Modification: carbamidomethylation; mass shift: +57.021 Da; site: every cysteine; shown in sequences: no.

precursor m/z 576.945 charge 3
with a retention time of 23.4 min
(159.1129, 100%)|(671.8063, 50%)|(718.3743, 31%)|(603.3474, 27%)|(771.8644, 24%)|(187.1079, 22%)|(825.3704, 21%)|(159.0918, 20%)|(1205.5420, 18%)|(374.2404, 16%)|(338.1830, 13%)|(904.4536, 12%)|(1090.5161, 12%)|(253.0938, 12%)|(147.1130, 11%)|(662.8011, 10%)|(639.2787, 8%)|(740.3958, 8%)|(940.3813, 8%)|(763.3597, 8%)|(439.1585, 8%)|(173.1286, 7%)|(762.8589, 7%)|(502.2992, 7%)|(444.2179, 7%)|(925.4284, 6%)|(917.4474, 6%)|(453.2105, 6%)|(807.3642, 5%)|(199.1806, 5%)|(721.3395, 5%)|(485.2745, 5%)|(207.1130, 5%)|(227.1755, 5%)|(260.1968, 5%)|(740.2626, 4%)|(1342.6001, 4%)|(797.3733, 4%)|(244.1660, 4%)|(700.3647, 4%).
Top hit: SVTVHDGEWDTQGGIK, probability 99%
Calculated monoisotopic mass: 1727.8115 Da
Matched intensity: 87%
Cleavages seen: 13 of 15
Ions assigned:
(159.1129, 100%) (y3 2+)|(671.8063, 50%) (y12 2+)|(718.3743, 31%) (y7)|(603.3474, 27%) (y6)|(771.8644, 24%) (y14 2+)|(187.1079, 22%) (b2)|(825.3704, 21%) (b8)|(159.0918, 20%) (immonium W)|(1205.5420, 18%) (y11)|(374.2404, 16%) (y4)|(338.1830, 13%) (internal TVH)|(904.4536, 12%) (y8)|(1090.5161, 12%) (y10)|(253.0938, 12%) (internal HD)|(147.1130, 11%) (y1)|(662.8011, 10%) (y12-H2O 2+)|(639.2787, 8%) (none)|(740.3958, 8%) (none)|(940.3813, 8%) (none)|(763.3597, 8%) (y14-H2O 2+ 13C)|(439.1585, 8%) (internal HDGE)|(173.1286, 7%) (none)|(762.8589, 7%) (y14-H2O 2+)|(502.2992, 7%) (y5)|(444.2179, 7%) (y8-NH3 2+)|(925.4284, 6%) (none)|(917.4474, 6%) (none)|(453.2105, 6%) (internal TVHD)|(807.3642, 5%) (b8-H2O)|(199.1806, 5%) (none)|(721.3395, 5%) (y13 2+)|(485.2745, 5%) (y5-NH3)|(207.1130, 5%) (none)|(227.1755, 5%) (none)|(260.1968, 5%) (y2)|(740.2626, 4%) (none)|(1342.6001, 4%) (y12)|(797.3733, 4%) (none)|(244.1660, 4%) (none)|(700.3647, 4%) (y7-H2O).

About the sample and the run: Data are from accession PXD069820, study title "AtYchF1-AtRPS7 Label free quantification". The specimen is from Arabidopsis thaliana. Conditions of this sample: material: whole seedlings; time: 11 days old. For digestion, trypsin was used. Mass spectrometer: Orbitrap Fusion Lumos. Fragmentation method: HCD.